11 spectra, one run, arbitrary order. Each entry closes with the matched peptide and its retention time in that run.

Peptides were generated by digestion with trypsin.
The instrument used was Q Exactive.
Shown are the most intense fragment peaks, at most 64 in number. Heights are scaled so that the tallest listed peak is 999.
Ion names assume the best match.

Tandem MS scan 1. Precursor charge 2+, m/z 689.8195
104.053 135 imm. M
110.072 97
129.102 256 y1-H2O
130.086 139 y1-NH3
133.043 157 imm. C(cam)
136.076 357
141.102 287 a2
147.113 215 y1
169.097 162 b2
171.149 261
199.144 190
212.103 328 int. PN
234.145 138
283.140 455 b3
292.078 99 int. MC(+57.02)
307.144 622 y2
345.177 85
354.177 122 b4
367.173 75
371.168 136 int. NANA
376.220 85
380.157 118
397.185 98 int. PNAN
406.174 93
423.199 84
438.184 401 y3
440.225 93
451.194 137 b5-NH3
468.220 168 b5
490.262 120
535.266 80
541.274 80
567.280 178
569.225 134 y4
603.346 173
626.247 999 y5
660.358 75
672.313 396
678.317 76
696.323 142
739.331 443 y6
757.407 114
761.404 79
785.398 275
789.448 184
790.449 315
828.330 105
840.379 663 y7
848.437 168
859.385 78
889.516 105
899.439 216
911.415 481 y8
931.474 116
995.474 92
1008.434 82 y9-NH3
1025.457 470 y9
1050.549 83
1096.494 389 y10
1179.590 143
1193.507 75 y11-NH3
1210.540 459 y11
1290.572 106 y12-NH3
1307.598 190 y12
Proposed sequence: APNANATIGMMC(+57.02)K (almost certain)
Probable second peptide in the scan: ARPDTMINTAM(+15.99)STGEVEVK [z=3] - b4 = 440.225; b5 = 541.274; y6 = 660.358; b6 = 672.313; y7 = 761.404; b7 = 785.398; y8 = 848.437; b8 = 899.439; y9 = 995.474
tR = 38.4 min

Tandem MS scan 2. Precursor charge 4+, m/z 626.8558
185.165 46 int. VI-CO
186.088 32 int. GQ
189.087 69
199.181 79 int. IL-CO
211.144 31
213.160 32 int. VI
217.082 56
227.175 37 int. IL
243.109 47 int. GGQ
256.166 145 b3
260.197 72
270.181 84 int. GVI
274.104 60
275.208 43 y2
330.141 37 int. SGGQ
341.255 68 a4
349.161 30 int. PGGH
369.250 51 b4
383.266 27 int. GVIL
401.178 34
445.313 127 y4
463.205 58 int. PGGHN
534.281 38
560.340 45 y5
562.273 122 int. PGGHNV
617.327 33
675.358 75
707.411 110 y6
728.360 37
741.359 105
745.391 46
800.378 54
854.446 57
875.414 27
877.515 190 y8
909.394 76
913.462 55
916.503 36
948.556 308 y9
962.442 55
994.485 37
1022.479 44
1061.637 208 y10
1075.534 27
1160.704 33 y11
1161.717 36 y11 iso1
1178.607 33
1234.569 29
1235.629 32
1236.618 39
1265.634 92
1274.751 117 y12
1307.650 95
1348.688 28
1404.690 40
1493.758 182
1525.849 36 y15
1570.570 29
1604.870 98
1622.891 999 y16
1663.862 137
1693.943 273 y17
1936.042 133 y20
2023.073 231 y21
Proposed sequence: VGVILSGGQAPGGHNVIAGLFDGLKK (almost certain)
tR = 62.2 min

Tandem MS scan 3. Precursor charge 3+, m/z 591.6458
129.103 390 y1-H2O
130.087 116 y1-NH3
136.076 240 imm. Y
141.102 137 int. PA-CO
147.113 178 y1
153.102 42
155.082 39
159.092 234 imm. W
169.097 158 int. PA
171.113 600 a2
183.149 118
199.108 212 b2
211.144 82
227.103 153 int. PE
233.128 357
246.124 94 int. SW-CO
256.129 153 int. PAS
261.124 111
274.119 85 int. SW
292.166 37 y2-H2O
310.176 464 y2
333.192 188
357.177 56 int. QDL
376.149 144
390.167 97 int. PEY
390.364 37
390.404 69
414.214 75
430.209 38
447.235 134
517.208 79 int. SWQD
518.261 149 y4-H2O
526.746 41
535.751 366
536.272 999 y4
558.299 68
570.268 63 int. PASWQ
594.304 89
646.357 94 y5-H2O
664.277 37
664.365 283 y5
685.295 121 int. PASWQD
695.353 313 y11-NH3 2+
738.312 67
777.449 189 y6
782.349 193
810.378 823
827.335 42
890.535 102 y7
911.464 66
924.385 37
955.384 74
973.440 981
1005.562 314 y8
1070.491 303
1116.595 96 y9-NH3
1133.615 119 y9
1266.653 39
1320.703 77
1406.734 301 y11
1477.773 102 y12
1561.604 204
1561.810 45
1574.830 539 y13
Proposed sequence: TPPASWQDLLKPEYK (almost certain)
Probable second peptide in the scan: LPYDTFNWK [z=2] - b2 = 211.144; y2 = 333.192; y3 = 447.235; y4 = 594.304; y6 = 810.378; y7 = 973.440; y8 = 1070.491
tR = 56.9 min

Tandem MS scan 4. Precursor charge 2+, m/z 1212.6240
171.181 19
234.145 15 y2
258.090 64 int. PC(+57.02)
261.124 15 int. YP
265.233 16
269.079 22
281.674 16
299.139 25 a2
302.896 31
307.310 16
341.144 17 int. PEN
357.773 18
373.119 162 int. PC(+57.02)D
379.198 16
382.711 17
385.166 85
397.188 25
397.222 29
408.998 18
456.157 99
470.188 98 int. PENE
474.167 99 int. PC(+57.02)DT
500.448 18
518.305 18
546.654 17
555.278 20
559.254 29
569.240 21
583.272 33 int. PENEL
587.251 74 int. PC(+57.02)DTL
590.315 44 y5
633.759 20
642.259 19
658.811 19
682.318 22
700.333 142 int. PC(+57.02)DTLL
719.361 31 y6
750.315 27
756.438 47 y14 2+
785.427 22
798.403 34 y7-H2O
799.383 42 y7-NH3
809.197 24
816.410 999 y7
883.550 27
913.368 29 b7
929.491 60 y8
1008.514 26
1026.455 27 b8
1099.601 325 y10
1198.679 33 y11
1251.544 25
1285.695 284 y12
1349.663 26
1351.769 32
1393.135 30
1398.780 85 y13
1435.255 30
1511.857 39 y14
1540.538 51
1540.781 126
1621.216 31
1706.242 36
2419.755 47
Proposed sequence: YYPC(+57.02)DTLLLSVGLIPENELSK (almost certain)
tR = 80.4 min

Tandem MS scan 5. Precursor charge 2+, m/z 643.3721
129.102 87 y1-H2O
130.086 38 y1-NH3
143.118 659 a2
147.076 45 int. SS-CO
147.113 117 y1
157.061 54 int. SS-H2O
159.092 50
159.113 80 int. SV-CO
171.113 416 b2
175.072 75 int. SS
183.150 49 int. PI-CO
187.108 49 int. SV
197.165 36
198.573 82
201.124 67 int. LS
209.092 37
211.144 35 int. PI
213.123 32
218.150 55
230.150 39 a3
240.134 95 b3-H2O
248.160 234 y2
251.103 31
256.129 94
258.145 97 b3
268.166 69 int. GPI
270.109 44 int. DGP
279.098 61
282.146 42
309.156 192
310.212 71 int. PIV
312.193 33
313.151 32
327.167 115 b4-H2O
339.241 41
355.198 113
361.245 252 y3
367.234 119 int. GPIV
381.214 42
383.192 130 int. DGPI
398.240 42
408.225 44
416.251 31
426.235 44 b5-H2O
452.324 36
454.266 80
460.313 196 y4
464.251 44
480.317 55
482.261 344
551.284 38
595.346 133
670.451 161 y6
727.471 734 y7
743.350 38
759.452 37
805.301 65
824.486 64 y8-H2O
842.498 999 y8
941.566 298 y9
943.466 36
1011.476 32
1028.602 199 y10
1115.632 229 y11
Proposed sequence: GLSSVDGPIVITK (almost certain)
tR = 47.6 min

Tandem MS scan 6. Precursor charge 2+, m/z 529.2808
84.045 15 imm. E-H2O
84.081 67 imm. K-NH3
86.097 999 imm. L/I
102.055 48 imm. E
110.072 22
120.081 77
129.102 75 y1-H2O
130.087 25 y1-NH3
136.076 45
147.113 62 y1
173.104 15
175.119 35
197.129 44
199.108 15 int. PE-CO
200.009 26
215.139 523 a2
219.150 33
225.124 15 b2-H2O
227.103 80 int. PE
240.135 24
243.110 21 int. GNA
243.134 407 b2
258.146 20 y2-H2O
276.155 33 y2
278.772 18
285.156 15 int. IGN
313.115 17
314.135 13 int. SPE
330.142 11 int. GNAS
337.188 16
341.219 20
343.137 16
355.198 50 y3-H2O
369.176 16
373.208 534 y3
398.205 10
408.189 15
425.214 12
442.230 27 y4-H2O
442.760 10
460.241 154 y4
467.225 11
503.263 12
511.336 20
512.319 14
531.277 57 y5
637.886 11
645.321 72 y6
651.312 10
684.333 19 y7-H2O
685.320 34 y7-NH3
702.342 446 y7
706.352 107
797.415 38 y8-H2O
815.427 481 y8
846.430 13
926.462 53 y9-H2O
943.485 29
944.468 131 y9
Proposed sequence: IEIGNASPEK (almost certain)
tR = 29.1 min

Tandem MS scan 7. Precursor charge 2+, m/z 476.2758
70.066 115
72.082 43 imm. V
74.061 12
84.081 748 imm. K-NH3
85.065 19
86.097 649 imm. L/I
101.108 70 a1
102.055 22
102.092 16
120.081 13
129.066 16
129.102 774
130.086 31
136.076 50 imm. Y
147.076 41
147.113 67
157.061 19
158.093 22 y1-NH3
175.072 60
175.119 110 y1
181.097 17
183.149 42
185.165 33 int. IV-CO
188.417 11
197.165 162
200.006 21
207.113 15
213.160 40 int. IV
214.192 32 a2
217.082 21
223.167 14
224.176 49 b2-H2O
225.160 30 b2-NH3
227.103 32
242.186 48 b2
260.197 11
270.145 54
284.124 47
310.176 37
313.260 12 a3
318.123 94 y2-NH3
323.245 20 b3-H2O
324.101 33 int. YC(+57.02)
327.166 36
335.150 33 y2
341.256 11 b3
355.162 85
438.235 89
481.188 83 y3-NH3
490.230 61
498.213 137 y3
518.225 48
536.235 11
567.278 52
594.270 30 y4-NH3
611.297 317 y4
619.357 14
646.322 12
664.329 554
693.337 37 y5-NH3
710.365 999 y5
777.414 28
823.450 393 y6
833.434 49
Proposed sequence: KIVLYC(+57.02)R (almost certain)
Probable second peptide in the scan: SSLPEGAYK [z=2] - y1 = 147.113; b2 = 175.072; y2 = 310.176; y4 = 438.235; y5 = 567.278; y6 = 664.329; y7 = 777.414
tR = 27.6 min

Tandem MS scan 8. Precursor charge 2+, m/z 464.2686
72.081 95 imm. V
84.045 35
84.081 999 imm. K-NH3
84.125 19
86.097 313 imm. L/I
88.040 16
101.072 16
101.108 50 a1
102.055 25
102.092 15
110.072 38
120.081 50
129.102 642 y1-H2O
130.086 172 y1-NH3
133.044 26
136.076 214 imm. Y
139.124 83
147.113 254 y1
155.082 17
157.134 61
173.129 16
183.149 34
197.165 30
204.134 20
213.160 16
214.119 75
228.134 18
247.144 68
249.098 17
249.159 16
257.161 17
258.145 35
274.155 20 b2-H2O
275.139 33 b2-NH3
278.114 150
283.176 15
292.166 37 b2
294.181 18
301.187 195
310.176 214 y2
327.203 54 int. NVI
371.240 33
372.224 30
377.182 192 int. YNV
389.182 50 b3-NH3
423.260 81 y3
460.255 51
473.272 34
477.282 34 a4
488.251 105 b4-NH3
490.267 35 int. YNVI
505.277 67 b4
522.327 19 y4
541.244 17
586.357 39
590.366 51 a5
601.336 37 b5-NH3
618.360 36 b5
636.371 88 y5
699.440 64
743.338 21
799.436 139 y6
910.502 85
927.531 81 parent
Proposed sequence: KYNVIYK (almost certain)
Probable second peptide in the scan: KVIITAPGK [z=2] - y2 = 204.134; y3 = 301.187; y4 = 372.224; y5 = 473.272; y6 = 586.357; y7 = 699.440
tR = 24.2 min

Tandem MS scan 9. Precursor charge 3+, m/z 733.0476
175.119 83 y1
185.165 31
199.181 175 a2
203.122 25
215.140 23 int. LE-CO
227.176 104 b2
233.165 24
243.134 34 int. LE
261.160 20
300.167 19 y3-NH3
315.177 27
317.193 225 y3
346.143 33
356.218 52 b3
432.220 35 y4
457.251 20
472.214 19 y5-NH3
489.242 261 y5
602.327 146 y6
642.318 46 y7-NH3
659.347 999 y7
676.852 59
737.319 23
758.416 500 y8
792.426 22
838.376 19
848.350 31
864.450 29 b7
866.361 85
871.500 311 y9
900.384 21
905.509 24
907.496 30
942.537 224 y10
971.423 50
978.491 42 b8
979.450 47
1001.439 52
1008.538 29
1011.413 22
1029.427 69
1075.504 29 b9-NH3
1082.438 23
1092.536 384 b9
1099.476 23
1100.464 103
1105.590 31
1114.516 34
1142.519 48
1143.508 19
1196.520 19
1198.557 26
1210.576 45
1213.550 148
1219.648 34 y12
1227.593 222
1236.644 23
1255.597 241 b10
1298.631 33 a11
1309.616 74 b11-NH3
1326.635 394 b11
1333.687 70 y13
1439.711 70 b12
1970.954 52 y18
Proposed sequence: ILELEEHNNYALVGLGDAAR (almost certain)
tR = 57.6 min

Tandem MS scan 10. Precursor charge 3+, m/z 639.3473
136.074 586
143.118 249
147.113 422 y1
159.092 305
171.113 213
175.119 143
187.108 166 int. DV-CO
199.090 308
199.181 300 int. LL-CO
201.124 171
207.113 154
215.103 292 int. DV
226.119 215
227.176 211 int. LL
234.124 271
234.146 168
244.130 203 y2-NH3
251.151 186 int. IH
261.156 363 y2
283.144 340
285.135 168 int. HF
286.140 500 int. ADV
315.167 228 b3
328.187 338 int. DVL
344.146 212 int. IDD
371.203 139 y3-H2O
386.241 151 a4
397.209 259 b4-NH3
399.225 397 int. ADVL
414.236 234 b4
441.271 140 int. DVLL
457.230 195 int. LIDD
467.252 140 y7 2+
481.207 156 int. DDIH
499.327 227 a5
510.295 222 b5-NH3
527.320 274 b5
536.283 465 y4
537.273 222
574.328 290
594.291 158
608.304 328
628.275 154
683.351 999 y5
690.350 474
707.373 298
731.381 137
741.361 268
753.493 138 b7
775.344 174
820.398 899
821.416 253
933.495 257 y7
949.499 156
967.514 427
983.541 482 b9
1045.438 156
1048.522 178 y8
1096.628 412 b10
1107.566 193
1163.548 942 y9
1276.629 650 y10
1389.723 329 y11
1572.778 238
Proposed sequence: KADVLLIDDIHFFQNK (almost certain)
tR = 62.0 min

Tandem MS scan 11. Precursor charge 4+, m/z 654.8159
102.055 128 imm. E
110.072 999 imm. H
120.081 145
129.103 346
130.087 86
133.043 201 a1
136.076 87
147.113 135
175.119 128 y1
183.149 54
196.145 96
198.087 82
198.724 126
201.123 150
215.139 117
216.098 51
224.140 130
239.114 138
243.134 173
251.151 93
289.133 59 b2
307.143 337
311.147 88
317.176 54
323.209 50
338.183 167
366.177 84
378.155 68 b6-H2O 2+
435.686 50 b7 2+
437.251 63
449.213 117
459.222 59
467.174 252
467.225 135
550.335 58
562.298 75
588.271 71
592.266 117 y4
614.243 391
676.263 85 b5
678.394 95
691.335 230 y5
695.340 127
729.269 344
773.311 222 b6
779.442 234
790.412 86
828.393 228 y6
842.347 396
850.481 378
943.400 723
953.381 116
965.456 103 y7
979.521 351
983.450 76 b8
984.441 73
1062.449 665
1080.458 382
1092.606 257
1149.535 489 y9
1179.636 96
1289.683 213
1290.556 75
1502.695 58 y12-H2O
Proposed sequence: C(+57.02)KEEEPPLIEIEPSHHVAC(+57.02)WR (almost certain)
Probable second peptide in the scan: QSLEATQLVYR [z=2] - b2 = 216.098; y2 = 338.183; y3 = 437.251; y4 = 550.335; y5 = 678.394; y6 = 779.442; y7 = 850.481; y8 = 979.521; y9 = 1092.606; y10 = 1179.636
tR = 44.8 min